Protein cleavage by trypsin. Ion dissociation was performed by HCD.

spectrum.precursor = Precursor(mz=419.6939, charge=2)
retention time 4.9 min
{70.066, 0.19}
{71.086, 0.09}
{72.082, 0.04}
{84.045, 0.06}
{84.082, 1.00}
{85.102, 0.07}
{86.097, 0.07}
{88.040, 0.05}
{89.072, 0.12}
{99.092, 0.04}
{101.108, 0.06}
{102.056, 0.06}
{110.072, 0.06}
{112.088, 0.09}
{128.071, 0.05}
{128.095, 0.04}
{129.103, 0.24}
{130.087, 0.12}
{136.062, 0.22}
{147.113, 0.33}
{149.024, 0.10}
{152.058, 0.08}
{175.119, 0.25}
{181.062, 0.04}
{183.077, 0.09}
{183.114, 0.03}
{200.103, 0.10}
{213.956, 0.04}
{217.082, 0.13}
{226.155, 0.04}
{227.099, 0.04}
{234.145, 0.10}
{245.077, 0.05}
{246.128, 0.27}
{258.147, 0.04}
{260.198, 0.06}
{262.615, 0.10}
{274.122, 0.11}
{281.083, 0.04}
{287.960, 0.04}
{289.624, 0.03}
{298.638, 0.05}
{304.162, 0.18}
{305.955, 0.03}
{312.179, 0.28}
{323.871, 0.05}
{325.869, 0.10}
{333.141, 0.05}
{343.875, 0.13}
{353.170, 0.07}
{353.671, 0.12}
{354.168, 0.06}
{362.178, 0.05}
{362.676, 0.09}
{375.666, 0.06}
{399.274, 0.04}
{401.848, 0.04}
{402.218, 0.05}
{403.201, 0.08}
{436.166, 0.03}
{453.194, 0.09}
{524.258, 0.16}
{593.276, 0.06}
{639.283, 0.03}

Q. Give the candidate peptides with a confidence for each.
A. AQDPDHR
How sure: 85%

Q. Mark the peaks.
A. {"imm P": 70.066, "imm Q-NH3": 84.045, "imm D": 88.040, "imm H": 110.072, "imm R-NH3": 112.088, "y1": 175.119, "b2-NH3": 183.077, "b2": 200.103, "y2": 312.179, "y6-NH3^2": 375.666, "y4": 524.258, "y5": 639.283}

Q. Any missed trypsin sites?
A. Count: 0.